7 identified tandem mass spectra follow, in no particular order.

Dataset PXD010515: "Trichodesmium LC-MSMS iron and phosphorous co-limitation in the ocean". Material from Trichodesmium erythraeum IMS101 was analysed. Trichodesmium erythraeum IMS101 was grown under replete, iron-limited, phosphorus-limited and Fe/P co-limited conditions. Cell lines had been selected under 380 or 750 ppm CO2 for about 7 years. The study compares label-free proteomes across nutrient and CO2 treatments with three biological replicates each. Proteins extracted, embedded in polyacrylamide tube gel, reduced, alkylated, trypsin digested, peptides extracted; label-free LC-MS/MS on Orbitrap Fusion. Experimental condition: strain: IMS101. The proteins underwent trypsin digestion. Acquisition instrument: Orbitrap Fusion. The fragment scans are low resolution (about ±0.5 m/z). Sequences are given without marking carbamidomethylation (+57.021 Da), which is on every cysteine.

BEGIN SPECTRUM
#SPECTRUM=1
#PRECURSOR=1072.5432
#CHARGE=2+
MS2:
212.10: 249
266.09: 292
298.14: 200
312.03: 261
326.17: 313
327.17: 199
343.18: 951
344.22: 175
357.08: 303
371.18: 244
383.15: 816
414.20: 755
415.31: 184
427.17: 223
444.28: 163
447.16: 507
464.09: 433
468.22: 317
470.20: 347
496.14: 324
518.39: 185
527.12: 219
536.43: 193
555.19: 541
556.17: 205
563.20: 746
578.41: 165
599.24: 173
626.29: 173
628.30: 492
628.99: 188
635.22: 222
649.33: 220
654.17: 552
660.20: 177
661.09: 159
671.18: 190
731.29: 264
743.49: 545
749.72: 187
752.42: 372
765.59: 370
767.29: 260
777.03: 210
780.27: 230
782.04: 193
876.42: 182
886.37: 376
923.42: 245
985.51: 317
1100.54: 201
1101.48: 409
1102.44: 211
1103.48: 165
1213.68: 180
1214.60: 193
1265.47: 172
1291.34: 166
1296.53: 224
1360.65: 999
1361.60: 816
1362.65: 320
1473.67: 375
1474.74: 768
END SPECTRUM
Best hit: (-17.03)-QAEAIANAFQQIQVMANSVK
How sure: 0.90
Mass error: -0.6 ppm
Taxon: Trichodesmium erythraeum
Fragment matches: y4 447.16, y5 518.39, y6 649.33, y8 876.42, b3 312.03, b4 383.15, b5 496.14, b8 752.42, y7-17 731.29, y10-17 1100.54, a5 468.22

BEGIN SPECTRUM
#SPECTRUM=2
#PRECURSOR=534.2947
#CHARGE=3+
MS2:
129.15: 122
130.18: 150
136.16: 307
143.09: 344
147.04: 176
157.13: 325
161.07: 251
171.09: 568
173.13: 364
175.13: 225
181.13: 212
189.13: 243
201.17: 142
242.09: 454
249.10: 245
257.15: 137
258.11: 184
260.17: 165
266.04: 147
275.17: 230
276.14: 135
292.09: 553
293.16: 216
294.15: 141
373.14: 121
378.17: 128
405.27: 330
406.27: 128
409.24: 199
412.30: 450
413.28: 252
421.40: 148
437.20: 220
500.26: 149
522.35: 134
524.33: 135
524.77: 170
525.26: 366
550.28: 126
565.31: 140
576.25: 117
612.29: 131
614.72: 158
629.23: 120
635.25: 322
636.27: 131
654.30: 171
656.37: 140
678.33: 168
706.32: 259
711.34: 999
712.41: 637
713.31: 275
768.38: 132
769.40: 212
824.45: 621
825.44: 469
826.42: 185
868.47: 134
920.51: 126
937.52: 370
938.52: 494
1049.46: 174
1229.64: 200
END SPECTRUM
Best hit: STAIYQLLGEIHQK
How sure: 0.99
Mass error: +0.1 ppm
Taxon: Trichodesmium erythraeum
Fragment matches: y1 147.04, y2 275.17, y3 412.30, y4 525.26, y5 654.30, y6 711.34, y7 824.45, y8 937.52, y10^2 614.72, b2 189.13, b3 260.17, b4 373.14, y2-18 257.15, y2-17 258.11, y8-17 920.51, y9-18^2 524.33, b2-18 171.09, b3-18 242.09, a2 161.07, immonium Y 136.16

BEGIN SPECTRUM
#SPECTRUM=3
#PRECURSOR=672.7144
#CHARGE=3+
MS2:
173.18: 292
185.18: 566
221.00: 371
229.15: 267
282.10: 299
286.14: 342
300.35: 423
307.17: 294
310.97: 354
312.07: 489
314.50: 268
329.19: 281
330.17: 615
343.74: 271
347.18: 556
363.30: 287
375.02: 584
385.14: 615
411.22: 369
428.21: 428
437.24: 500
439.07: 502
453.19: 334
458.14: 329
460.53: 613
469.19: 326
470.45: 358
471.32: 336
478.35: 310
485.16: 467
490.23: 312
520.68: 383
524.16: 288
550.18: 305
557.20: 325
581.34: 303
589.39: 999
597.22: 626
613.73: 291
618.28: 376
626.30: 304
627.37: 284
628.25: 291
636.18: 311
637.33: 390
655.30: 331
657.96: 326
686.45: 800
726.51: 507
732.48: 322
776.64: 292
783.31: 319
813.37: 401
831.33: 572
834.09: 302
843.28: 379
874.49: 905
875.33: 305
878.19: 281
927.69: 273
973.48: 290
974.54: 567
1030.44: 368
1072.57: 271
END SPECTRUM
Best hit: LM(+15.99)TQVLELVVDAVELSLK
How sure: 0.99
Mass error: -0.5 ppm
Taxon: Trichodesmium erythraeum
Fragment matches: y3 347.18, y4 460.53, y8 874.49, y9 973.48, y10 1072.57, y12^2 657.96, b4 490.23, b7 831.33, y3-18 329.19, y5 or b5 589.39, y8 13C 875.33

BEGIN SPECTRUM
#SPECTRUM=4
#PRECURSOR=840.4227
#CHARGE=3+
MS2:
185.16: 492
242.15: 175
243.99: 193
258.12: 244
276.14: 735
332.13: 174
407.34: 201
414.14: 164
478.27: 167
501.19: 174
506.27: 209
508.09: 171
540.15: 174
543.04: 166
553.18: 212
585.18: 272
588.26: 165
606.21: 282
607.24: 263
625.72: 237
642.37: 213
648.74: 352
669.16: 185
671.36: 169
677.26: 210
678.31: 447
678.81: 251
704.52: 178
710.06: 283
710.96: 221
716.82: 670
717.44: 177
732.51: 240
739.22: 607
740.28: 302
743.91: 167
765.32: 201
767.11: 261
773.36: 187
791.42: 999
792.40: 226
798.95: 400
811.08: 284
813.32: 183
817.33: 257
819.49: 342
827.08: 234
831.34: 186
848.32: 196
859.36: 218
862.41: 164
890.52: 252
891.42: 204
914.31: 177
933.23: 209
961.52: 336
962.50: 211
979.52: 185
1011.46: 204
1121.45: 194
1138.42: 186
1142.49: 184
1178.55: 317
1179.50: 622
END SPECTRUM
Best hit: QIPHPDPENISLGCAVITVSDTR
How sure: 0.90
Mass error: -0.9 ppm
Taxon: Trichodesmium erythraeum
Fragment matches: y2 276.14, y4 478.27, y6 678.31, y7 791.42, y8 890.52, y9 961.52, y10 1121.45, y11 1178.55, b2 242.15, b8 914.31, y2-18 258.12, y7-18 773.36, b9-17 1011.46, b12^2 or b6-17 671.36, y7 13C 792.40, y9 13C 962.50

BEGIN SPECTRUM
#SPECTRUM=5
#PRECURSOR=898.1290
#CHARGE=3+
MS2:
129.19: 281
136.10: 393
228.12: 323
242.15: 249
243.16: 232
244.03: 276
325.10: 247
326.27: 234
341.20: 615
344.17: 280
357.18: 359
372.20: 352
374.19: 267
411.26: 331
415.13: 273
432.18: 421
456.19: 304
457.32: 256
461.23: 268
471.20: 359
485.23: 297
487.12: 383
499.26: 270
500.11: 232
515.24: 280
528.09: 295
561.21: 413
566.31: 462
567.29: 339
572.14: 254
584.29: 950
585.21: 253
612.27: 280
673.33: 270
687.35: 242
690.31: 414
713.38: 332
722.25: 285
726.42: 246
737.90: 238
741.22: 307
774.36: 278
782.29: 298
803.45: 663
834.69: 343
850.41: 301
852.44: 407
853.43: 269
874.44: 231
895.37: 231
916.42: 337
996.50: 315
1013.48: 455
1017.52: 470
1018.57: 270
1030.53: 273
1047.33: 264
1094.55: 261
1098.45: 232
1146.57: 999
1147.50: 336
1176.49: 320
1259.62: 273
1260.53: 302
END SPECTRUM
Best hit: LQDKVPAFNYEQIETIIEEDLGK
How sure: 0.99
Mass error: +0.3 ppm
Taxon: Trichodesmium erythraeum
Fragment matches: y4 432.18, y5 561.21, y6 690.31, y7 803.45, y8 916.42, y9 1017.52, y10 1146.57, y11 1259.62, b2 242.15, b3 357.18, b4 485.23, b5 584.29, b6^2 341.20, b9 1013.48, b10 1176.49, b13^2 774.36, y4-17 415.13, y6-17 673.33, b5-18 566.31, b9-17 996.50, immonium Y 136.10, b5 13C 585.21, y9 13C 1018.57, y10 13C 1147.50

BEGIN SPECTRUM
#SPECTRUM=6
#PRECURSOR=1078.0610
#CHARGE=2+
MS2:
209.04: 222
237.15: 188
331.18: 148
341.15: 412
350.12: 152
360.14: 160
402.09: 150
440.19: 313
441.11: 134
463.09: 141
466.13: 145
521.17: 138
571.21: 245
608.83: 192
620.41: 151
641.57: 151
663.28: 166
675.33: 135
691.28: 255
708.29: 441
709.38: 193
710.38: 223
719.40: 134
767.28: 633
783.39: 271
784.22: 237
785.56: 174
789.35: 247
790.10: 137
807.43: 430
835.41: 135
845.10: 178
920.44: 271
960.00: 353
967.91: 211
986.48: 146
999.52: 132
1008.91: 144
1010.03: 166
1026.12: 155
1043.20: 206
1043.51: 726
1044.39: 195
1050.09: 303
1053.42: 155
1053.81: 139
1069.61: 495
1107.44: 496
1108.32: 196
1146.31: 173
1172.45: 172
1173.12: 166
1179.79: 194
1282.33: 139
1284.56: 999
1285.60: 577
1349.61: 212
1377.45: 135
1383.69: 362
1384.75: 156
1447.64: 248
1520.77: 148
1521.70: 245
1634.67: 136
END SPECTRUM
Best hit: ASVTVLHVIQPQVTSEGM(+15.99)SR
How sure: 0.90
Mass error: -1.3 ppm
Taxon: Trichodesmium erythraeum
Fragment matches: y4 466.13, y7 783.39, y10 1107.44, y13 1447.64, b6 571.21, b7 708.29, b8 807.43, b9 920.44, b4-18 341.15, b5-18 440.19, b8-18 789.35, a4 331.18, b7 13C 709.38, y10 13C 1108.32

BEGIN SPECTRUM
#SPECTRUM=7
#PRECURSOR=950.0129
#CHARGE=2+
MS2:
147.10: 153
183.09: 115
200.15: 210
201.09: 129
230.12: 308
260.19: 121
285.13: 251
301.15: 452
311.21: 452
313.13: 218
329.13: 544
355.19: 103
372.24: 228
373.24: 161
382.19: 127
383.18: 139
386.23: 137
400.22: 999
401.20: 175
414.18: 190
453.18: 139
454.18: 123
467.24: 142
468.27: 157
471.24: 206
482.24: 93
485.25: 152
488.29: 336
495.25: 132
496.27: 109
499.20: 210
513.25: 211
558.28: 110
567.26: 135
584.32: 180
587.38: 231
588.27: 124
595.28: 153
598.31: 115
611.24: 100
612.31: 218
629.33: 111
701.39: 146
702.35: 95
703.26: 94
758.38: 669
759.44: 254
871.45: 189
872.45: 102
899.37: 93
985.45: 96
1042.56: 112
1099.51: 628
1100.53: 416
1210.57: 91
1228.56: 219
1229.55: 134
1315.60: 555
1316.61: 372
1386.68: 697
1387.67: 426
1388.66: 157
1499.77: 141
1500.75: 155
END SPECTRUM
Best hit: VTQAIASEGGNIGNVDLIK
How sure: 0.99
Mass error: +0.2 ppm
Taxon: Trichodesmium erythraeum
Fragment matches: y1 147.10, y2 260.19, y3 373.24, y4 488.29, y5 587.38, y6 701.39, y7 758.38, y8 871.45, y9 985.45, y10 1042.56, y11 1099.51, y12 1228.56, y13 1315.60, y14 1386.68, y15 1499.77, b2 201.09, b3 329.13, b4 400.22, b5 513.25, b6 584.32, y3-18 355.19, y4-17 471.24, y12-18 1210.57, b2-18 183.09, b3-18 311.21, b4-18 382.19, b4-17 383.18, b5-18 495.25, b6-17 567.26, a3 301.15, a4 372.24, a5 485.25, b4 13C 401.20, y7 13C 759.44, y8 13C 872.45, y11 13C 1100.53, y12 13C 1229.55, y13 13C 1316.61, y14 13C 1387.67, y15 13C 1500.75